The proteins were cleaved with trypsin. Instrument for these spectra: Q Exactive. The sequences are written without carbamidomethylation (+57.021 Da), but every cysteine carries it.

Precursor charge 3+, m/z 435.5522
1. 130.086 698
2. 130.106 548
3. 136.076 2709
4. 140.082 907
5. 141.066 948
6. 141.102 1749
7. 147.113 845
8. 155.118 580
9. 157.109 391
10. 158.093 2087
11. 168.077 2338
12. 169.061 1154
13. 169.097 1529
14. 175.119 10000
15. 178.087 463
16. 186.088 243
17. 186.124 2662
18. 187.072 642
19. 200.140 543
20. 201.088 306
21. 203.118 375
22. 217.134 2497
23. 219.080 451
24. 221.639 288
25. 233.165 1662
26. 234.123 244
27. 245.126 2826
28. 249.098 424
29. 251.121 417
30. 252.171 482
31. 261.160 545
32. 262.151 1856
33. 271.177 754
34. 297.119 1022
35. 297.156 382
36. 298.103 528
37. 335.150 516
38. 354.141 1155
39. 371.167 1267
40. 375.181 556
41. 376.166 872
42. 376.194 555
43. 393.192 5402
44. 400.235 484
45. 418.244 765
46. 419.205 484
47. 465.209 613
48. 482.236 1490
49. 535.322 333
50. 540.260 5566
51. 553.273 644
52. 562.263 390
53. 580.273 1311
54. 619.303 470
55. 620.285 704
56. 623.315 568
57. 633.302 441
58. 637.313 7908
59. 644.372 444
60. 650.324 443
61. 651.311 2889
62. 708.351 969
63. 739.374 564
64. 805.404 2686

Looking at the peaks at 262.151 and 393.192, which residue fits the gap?
The distance between the peaks is 131.041, which fits the residue mass of methionine (M), 131.040.

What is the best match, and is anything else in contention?
1. QGEGKPAPFMSR (99%)

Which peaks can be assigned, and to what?
175.119: y1
262.151: y2
393.192: y3
540.260: y4
637.313: y5
708.351: y6
805.404: y7
186.088: b2
157.109: y1-H2O
245.126: y2-NH3
375.181: y3-H2O
376.166: y3-NH3
619.303: y5-H2O
620.285: y5-NH3
168.077: b2-H2O
169.061: b2-NH3
297.119: b3-H2O
298.103: b3-NH3
354.141: b4-H2O
482.236: b5-H2O
580.273: b6-NH3
650.324: b7-H2O
651.311: b7-NH3
158.093: a2
141.102: internal PA-CO
169.097: internal PA
186.124: internal GK
187.072: internal GE
219.080: internal MS